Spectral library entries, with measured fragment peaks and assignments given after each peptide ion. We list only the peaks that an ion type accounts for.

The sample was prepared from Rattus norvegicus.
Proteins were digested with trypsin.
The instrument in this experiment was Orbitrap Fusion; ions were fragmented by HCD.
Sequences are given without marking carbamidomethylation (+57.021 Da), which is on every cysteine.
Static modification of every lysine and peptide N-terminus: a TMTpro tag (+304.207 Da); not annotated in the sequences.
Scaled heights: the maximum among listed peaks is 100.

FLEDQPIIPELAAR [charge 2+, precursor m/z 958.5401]
[
(120.081 | 7) (F immonium)
(158.092 | 6) (y1-NH3)
(175.119 | 40) (y1)
(183.149 | 12) (internal PI-CO)
(211.144 | 8) (internal PI)
(227.103 | 19) (internal PE)
(246.156 | 8) (y2)
(305.215 | 46) (cleaved tag)
(317.193 | 7) (y3)
(340.187 | 18) (internal IPE)
(411.224 | 8) (internal PELA)
(424.288 | 28) (a1)
(430.277 | 35) (y4)
(452.283 | 63) (b1)
(537.372 | 6) (a2)
(565.367 | 30) (b2)
(639.346 | 17) (y6-NH3)
(656.373 | 68) (y6)
(694.409 | 21) (b3)
(769.456 | 12) (y7)
(809.436 | 60) (b4)
(882.538 | 6) (y8)
(909.500 | 9) (a5)
(937.494 | 42) (b5)
(979.592 | 53) (y9)
(1089.642 | 17) (y10-H2O)
(1090.626 | 37) (y10-NH3)
(1107.651 | 100) (y10)
(1147.631 | 16) (b7)
(1222.679 | 23) (y11)
(1260.714 | 11) (b8)
(1351.720 | 19) (y12)
(1464.804 | 24) (y13)
]
Chance of being right: 0.99